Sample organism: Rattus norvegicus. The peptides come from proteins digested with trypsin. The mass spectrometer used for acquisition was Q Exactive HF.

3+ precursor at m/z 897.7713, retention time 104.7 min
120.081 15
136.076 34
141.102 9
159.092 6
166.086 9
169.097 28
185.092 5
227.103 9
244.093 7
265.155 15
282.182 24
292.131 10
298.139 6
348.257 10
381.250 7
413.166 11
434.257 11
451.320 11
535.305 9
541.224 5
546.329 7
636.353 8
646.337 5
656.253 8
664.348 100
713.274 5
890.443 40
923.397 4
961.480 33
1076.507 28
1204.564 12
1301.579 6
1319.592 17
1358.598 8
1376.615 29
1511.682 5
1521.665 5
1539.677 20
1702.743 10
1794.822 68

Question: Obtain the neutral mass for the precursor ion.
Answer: 2690.292 Da = 3 × (m/z − 1.00728).

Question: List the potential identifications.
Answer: [+304.2071]-ETEPEADQDGYYQTTLPAIVF
Confidence: 99%

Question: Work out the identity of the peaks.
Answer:
y1	166.086
y2	265.155
y5	546.329
b1	434.257
b2	535.305
b3	664.348
b5	890.443
b6	961.480
b7	1076.507
b8	1204.564
b9	1319.592
b10	1376.615
b11	1539.677
b12	1702.743
b3-H2O	646.337
b9-H2O	1301.579
b10-H2O	1358.598
b11-H2O	1521.665
a3	636.353
a11	1511.682
PA-CO internal	141.102
PA internal	169.097
EP internal	227.103
DQ internal	244.093
LPA internal	282.182
YQ internal	292.131
PEA internal	298.139
PAIV internal	381.250
PEAD internal	413.166
PEADQ internal	541.224
PEADQD internal	656.253
immonium F	120.081
immonium Y	136.076

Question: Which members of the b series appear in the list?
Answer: b1, b2, b3, b5, b6, b7, b8, b9, b10, b11 and b12.

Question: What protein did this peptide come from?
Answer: Exocyst complex component 3 (Exoc3, Q62825), residues 419 to 439.

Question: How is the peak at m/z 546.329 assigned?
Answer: Ion: y5. m/z: 546.329. Corresponds to the last 5 residues (PAIVF), charge 1+.